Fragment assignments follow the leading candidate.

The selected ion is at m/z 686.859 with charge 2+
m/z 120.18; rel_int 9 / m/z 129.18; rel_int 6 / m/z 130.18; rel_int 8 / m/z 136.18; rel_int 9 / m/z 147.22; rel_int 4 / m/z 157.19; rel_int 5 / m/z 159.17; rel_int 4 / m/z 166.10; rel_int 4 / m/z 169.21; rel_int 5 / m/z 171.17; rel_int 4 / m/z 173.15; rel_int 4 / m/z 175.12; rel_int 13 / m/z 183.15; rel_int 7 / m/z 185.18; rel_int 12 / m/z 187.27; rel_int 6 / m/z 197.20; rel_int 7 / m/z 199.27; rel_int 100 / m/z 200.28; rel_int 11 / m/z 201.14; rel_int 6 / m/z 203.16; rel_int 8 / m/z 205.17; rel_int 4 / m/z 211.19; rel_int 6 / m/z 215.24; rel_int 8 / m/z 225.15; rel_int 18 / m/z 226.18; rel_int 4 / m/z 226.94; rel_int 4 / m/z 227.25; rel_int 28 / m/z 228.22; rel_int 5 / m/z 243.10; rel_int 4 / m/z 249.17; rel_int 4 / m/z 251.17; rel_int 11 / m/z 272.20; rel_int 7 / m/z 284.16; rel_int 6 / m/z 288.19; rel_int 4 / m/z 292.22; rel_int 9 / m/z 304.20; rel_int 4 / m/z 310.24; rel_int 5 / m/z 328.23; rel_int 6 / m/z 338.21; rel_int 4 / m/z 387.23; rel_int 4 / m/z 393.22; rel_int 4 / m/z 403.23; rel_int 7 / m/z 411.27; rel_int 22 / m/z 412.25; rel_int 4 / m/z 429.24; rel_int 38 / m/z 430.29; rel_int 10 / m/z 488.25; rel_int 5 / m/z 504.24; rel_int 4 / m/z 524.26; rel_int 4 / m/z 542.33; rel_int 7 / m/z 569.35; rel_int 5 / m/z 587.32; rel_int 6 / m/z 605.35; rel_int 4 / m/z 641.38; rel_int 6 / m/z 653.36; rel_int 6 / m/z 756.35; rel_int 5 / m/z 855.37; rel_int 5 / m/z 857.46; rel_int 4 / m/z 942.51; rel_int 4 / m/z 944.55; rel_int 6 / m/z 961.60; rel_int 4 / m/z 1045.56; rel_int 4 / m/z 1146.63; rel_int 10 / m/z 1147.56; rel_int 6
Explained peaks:
- imm W, 159.17
- a2, 199.27
- y1, 205.17
- b2, 227.25
- y2, 292.22
- b3-H2O, 310.24
- b3, 328.23
- b4-H2O or y3-H2O, 411.27
- y3 or b4, 429.24
- y4-H2O, 524.26
- y4, 542.33
- y5, 641.38
- y6, 756.35
- y7, 857.46
- y9, 1045.56
- y10, 1146.63
- y10+i, 1147.56
Top candidate: LITTSTDVIHSW (99%)
Modified residues: none; Matched intensity: 47%; Bond coverage: 8 of 11; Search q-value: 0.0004; Observed mass: 1371.703 Da

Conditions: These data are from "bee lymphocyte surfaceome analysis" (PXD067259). Taxonomy: Apis mellifera. Conditions of this sample: material: hemocytes; extract: cell-surface tryptic shaving peptides. Digestion of the proteins employed trypsin. Acquired on Orbitrap Exploris 240 with HCD. Fragment masses are of low resolution, good to about 0.5 m/z.